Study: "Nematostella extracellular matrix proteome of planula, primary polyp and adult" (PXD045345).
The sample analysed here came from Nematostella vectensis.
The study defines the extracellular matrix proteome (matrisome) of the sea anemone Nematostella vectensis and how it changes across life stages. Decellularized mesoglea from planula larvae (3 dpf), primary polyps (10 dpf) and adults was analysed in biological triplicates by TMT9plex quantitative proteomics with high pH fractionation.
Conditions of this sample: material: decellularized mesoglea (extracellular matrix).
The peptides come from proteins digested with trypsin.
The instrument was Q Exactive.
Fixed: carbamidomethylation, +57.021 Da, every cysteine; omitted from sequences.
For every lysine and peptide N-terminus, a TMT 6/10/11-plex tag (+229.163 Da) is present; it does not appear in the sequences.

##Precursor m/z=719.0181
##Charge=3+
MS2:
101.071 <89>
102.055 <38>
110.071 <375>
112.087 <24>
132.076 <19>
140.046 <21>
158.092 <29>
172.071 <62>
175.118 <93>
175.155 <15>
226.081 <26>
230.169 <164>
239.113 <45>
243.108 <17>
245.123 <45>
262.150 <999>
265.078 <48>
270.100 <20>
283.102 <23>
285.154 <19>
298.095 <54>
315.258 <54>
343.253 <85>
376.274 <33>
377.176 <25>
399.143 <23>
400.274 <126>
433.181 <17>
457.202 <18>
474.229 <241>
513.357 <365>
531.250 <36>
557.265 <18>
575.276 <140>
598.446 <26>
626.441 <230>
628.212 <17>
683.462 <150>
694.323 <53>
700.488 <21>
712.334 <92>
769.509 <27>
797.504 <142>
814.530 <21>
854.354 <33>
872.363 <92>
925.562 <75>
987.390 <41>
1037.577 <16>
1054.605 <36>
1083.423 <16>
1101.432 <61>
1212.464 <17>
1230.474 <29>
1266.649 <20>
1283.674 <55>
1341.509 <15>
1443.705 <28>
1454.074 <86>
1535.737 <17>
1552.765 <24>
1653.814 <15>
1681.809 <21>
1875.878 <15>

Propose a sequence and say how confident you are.
IGIIGNQENDCHTPDSR
P(correct): 99%

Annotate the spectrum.
immonium Q 101.071; immonium E 102.055; immonium H 110.071; immonium R-NH3 112.087; y1-NH3+ 158.092; GN internal 172.071; y1+ 175.118; cleaved tag 230.169; HT internal 239.113; NQ internal 243.108; y2-NH3+ 245.123; y2+ 262.150; CH-CO internal 270.100; IGN internal 285.154; CH internal 298.095; a1+ 315.258; b1+ 343.253; y3+ 377.176; CHT internal 399.143; b2+ 400.274; y4-NH3+ 457.202; y4+ 474.229; b3+ 513.357; y5-H2O+ 557.265; y5+ 575.276; a4+ 598.446; b4+ 626.441; b5+ 683.462; y6-H2O+ 694.323; y6+ 712.334; a6+ 769.509; b6+ 797.504; y7-H2O+ 854.354; y7+ 872.363; b7+ 925.562; y8+ 987.390; b8-NH3+ 1037.577; b8+ 1054.605; y9-H2O+ 1083.423; y9+ 1101.432; y10-H2O+ 1212.464; y10+ 1230.474; b10-NH3+ 1266.649; b10+ 1283.674; y11-NH3+ 1341.509; b11+ 1443.705; a13+ 1653.814; b13+ 1681.809; b15-H2O+ 1875.878

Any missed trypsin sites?
None were missed.

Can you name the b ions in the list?
b1, b2, b3, b4, b5, b6, b7, b8, b10, b11 and b13.

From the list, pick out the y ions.
y1, y2, y3, y4, y5, y6, y7, y8, y9 and y10.